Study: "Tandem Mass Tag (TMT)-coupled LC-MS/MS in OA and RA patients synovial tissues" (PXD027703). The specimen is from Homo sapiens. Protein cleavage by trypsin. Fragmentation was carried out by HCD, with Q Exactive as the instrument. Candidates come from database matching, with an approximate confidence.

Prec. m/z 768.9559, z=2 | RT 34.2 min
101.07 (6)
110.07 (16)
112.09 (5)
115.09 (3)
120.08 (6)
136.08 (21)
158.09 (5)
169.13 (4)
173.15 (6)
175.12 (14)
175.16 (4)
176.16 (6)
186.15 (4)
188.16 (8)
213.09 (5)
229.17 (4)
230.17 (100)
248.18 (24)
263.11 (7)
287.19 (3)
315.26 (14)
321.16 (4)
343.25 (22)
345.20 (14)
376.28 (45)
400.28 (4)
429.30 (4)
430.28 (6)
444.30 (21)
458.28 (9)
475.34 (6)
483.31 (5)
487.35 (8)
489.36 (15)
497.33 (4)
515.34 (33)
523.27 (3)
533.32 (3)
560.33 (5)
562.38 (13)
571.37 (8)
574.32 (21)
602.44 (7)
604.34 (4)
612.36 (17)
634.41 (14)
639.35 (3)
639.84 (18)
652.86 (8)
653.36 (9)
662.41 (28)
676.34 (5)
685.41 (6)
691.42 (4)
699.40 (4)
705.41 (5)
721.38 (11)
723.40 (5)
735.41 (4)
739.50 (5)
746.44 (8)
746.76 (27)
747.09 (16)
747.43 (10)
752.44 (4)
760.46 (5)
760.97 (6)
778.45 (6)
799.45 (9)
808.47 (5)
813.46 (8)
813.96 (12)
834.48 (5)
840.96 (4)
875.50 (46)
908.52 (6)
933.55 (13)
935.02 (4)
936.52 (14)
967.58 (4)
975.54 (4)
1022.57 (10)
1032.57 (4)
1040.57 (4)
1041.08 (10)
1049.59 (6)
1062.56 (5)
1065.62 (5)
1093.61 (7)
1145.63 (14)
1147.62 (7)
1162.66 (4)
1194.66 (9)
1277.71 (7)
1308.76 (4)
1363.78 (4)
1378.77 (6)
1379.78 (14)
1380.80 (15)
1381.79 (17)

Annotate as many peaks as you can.
- y1, 376.28
- y2, 475.34
- y3, 562.38
- y4, 691.42
- y5, 778.45
- y6, 875.50
- y7, 1022.57
- y8, 1093.61
- y9, 1194.66
- b1, 343.25
- b2, 444.30
- b3, 515.34
- b4, 662.41
- b7, 975.54
- b8, 1062.56
- b3-H2O, 497.33
- a1, 315.26
- a3, 487.35
- a4, 634.41
- Imm-F, 120.08
- whole tag, 230.17

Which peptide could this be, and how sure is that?
[+229.1629]-LTAFPSESVK[+229.1629] (0.99)
Likely interfering peptide: [+229.1629]-DLLNNHILK[+229.1629] (2+, m/z 769.48): b2 458.28, y2 489.36, b3 571.37, y3 602.44, y4 739.50, b5 799.45, b6 936.52, b7 1049.59